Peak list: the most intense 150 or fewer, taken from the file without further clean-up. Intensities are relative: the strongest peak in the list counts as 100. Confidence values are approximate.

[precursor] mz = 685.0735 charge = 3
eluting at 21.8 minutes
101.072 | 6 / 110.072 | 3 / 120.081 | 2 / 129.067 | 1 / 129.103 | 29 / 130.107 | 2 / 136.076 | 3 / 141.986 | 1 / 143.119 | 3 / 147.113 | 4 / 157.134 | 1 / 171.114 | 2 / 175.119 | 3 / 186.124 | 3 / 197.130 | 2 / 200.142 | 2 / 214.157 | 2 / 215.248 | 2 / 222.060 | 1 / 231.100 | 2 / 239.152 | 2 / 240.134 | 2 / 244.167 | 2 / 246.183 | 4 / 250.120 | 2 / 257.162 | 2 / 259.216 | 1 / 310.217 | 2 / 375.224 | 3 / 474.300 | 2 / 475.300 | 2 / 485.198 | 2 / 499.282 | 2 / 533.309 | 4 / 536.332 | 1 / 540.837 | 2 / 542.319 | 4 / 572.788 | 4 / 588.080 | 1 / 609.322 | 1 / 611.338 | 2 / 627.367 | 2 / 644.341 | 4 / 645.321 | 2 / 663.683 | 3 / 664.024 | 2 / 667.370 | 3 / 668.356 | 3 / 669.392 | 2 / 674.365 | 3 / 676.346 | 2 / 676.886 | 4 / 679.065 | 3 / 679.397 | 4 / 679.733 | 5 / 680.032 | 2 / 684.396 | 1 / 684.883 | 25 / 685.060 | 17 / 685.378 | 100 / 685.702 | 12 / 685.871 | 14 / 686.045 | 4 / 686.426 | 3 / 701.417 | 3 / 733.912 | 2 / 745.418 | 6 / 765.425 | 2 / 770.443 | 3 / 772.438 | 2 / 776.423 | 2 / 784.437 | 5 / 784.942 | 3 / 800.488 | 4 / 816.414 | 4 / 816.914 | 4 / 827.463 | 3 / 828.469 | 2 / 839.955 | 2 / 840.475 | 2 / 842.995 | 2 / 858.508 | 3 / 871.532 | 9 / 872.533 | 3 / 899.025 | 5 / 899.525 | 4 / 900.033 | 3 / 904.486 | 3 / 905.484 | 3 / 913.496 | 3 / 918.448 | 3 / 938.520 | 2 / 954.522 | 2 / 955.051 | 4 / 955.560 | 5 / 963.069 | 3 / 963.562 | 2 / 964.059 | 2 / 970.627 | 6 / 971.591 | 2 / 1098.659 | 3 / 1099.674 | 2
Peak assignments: 101.072 [imm(Q)]; 129.103 [y1-H2O]; 130.107 [y1-H2O M+1]; 147.113 [y1]; 239.152 [b2-H2O]; 240.134 [b2-NH3]; 246.183 [y2]; 257.162 [b2]; 375.224 [y3]; 474.300 [y4]; 499.282 [b4]; 533.309 [b10-H2O 2+]; 542.319 [b10 2+]; 627.367 [b12 2+]; 669.392 [b6]; 676.886 [b13 2+]; 679.065 [parent-H2O 3+]; 679.397 [parent-NH3 3+]; 679.733 [parent-NH3 3+ M+1]; 701.417 [y6]; 733.912 [b14 2+]; 770.443 [b7]; 800.488 [y7]; 827.463 [b8]; 828.469 [b8 M+1]; 871.532 [y8]; 872.533 [y8 M+1]; 899.025 [y17 2+]; 899.525 [y17 2+ M+1]; 900.033 [y17 2+ M+2]; 938.520 [b9-NH3]; 963.069 [y18 2+]; 963.562 [y18 2+ M+1]; 964.059 [y18 2+ M+2]; 1098.659 [y10]
Likeliest peptide: KQLEGLTGKQVAVNIVEVK - 99%
Elemental formula: C91H161N25O28
Precursor error: +2.1 ppm
Matched intensity: 29%
Backbone bonds with an ion: 16 of 18
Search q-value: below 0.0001
From protein: Small ribosomal subunit protein uS3 (rpsC, A0A8S0XVA3)
Position in protein: 88-106
Taxon: Acididesulfobacillus acetoxydans
Measured neutral mass: 2052.199 Da
Order not fixed by the main ion series: L3-E4, G5-L6

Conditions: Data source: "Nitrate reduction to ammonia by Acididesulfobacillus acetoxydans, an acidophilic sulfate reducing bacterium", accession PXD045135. Material from Acididesulfobacillus acetoxydans was analysed. Sample details: strain: DSM 29876; material: cells; medium: anoxic basal medium with glycerol and yeast extract; time: mid-exponential phase; treatment: sulfate as electron acceptor (20 mM sulfate). Peptides were produced with trypsin as the protease. Mass spectrometer Orbitrap Exploris 480, fragmentation HCD.